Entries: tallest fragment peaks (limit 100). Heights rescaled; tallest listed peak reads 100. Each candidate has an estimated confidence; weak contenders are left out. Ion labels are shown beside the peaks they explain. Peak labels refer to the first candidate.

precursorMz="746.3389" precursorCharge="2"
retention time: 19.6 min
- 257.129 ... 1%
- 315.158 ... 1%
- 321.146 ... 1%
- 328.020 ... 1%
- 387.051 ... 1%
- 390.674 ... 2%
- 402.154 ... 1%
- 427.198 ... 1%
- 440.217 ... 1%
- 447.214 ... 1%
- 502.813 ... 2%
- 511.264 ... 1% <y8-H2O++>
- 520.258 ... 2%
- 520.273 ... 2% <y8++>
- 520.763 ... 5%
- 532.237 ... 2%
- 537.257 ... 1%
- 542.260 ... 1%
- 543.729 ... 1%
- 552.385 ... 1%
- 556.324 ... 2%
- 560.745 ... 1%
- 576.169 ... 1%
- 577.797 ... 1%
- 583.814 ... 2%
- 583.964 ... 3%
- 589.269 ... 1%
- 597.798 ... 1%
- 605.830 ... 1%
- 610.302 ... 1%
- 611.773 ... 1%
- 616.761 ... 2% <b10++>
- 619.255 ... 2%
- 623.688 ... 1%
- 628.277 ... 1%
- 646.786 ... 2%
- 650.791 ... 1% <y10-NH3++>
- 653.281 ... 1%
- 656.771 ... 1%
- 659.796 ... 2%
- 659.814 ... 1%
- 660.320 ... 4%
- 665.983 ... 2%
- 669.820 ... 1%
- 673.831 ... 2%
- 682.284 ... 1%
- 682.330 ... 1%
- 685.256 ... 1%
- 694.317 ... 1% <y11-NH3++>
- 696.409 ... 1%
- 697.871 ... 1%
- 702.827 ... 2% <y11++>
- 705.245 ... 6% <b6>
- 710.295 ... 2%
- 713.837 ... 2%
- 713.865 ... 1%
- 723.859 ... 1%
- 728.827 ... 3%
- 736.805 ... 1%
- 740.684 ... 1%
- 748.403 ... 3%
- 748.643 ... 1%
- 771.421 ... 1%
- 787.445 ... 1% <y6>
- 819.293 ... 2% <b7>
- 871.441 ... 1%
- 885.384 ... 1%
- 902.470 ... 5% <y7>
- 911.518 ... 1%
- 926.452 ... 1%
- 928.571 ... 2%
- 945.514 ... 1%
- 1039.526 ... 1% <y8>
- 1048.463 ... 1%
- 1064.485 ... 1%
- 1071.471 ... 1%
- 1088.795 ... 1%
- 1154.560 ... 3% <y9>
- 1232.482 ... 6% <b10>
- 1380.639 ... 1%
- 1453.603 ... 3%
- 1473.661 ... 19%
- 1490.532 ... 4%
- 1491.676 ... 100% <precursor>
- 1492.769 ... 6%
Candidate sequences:
- SSYDHDNQRELK (very likely)
Intensity explained: 50%
Bond coverage: 7 of 11
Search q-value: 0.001
Protein: Xanthine-guanine phosphoribosyltransferase (gpt, P0A9M6)
Organism: Escherichia coli
Neutral mass: 1490.663 Da
Cleavage: one end was not made by the enzyme
Order not fixed by the main ion series: S2-Y3, Q8-E10, L11-K12

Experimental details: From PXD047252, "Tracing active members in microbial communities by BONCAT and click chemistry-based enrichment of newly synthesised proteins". Species listed for the study: Saccharomyces cerevisiae and Escherichia coli str. K-12 substr. W3110. The sample: extract: newly synthesised protein eluate (amino acid-blocked streptavidin beads). Peptides were produced with trypsin as the protease. Which instrument? Bruker Daltonics timsTOF series.